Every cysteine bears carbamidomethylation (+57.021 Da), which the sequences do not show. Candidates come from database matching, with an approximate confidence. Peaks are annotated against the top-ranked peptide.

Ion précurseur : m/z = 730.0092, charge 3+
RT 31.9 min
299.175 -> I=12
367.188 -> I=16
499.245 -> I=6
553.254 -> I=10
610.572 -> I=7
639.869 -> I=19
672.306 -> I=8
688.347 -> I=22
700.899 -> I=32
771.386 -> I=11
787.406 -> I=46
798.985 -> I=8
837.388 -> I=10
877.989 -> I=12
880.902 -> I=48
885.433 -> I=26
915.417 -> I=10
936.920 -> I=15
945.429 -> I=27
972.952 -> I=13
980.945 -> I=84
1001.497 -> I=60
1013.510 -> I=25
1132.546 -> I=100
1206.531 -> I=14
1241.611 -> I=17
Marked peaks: 553.254 [y5] | 1013.510 [y9] | 1241.611 [y11] | 837.388 [y15^2] | 880.902 [y16^2] | 945.429 [y17^2] | 980.945 [y18^2] | 299.175 [b3] | 936.920 [y17-NH3^2]
What it could be:
1) NLAESTTDDDLKNAFGEYGK, high, 90%
Modifications: none
Molecular formula: C93H142N24O37
Calculated mass: 2186.9968 Da
Error: +4.1 ppm
Intensity explained: 38%
Backbone bonds with an ion: 7 of 19
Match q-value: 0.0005
Species: Arabidopsis thaliana

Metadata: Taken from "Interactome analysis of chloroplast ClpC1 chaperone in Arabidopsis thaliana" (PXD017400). The material is from Arabidopsis thaliana. Sample details: material: rosette leaf, StrepTactin affinity eluate. The digestion used trypsin. MS used: Q Exactive.